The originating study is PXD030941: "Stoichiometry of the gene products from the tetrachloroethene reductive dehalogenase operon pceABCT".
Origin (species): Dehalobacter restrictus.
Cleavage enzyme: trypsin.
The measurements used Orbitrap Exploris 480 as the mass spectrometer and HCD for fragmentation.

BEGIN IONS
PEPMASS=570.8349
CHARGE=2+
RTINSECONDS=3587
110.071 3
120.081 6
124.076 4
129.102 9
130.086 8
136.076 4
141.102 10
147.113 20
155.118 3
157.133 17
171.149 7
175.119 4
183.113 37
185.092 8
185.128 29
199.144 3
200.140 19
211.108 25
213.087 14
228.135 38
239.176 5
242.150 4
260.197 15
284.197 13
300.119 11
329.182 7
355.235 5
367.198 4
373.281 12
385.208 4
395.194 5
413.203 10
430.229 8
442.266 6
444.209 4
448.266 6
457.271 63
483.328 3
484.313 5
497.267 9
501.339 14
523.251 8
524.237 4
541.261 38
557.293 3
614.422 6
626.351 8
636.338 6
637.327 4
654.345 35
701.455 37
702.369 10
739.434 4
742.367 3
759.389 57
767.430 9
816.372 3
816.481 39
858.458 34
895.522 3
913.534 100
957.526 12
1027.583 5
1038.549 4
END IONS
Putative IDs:
1. INPDSLQILK - 99%
Chemical formula: C51H89N13O16
Monoisotopic mass: 1139.6550 Da
Explained intensity: 62%
Bond coverage: 9 of 9
Protein: Glutamine--tRNA ligase (glnS, A0A857DLR3)
Residues: 504-513
Measured neutral mass: 1139.655 Da
Order not fixed by the main ion series: none
Fragment annotation: y1-H2O+ at 129.102 | y1-NH3+ at 130.086 | y1+ at 147.113 | internal-PD-CO at 185.092 | a2+ at 200.140 | b2-NH3+ at 211.108 | internal-PD at 213.087 | b2+ at 228.135 | internal-LQ at 242.150 | y2+ at 260.197 | internal-PDS at 300.119 | internal-SLQ at 329.182 | internal-LQI at 355.235 | y3+ at 373.281 | internal-PDSL at 413.203 | internal-SLQI at 442.266 | internal-DSLQ at 444.209 | y8-H2O++ at 448.266 | y8++ at 457.271 | y4-H2O+ at 483.328 | y4-NH3+ at 484.313 | y4+ at 501.339 | internal-PDSLQ at 541.261 | y5+ at 614.422 | internal-PDSLQI at 654.345 | y6+ at 701.455 | y7+ at 816.481 | y8-H2O+ at 895.522 | y8+ at 913.534 | y9+ at 1027.583